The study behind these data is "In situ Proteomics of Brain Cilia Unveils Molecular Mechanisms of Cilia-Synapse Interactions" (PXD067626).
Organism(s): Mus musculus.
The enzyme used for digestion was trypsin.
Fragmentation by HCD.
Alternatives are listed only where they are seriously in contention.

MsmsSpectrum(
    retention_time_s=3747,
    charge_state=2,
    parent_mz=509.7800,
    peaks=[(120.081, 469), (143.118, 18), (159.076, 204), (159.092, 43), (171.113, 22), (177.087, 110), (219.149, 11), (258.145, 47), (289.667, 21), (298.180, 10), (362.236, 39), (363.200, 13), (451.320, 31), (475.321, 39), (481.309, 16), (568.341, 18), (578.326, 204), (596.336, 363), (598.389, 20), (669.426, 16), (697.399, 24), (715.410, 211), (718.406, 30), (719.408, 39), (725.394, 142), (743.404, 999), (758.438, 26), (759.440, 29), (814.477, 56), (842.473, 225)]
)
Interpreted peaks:
- 120.081: F immonium
- 143.118: int. VA-CO
- 159.076: y2-H2O
- 171.113: int. VA
- 177.087: y2
- 258.145: y3-H2O
- 362.236: b1
- 481.309: a2
- 568.341: a3
- 578.326: b3-H2O
- 596.336: b3
- 715.410: a4
- 725.394: b4-H2O
- 743.404: b4
- 814.477: a5
- 842.473: b5
Rank 1: (tmtpro)-GFSFVAS (prob. 90%)
Modified residues: a TMTpro tag on the N-terminus
Elemental formula: C42[13C]7H72N8[15N]2O13
Explained intensity: 90%
Neutral mass: 1017.545 Da
Specificity: one end was not made by the enzyme